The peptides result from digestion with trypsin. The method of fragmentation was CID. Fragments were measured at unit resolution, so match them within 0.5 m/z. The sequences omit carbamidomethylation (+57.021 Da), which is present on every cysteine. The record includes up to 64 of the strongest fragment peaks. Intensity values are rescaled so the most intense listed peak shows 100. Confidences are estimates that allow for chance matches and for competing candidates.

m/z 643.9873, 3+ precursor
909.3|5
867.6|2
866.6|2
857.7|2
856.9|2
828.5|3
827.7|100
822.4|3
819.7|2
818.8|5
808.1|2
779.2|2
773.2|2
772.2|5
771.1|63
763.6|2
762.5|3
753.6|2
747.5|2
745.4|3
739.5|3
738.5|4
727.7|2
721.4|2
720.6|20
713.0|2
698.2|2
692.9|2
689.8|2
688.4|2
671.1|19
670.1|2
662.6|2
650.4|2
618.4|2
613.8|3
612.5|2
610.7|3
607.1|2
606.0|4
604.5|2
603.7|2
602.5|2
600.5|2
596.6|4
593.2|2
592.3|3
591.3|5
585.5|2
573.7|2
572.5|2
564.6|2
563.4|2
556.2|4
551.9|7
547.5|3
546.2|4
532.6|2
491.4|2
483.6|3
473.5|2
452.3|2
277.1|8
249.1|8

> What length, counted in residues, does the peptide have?
Length: 15 residues.

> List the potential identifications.
LYITVNDFEFHVYNR
ID confidence: 99%

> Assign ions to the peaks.
688.4 -> y5, 613.8 -> y9^2, 671.1 -> y10^2, 720.6 -> y11^2, 771.1 -> y12^2, 827.7 -> y13^2, 277.1 -> b2, 491.4 -> b4, 249.1 -> a2

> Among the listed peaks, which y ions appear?
y5, y9, y10, y11, y12 and y13.

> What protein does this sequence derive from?
Bridge-like lipid transfer protein family member 1 (Bltp1, A2AAE1, Mus musculus), residues 127 to 141 (shared; other genes: 2).

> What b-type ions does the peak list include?
b2 and b4.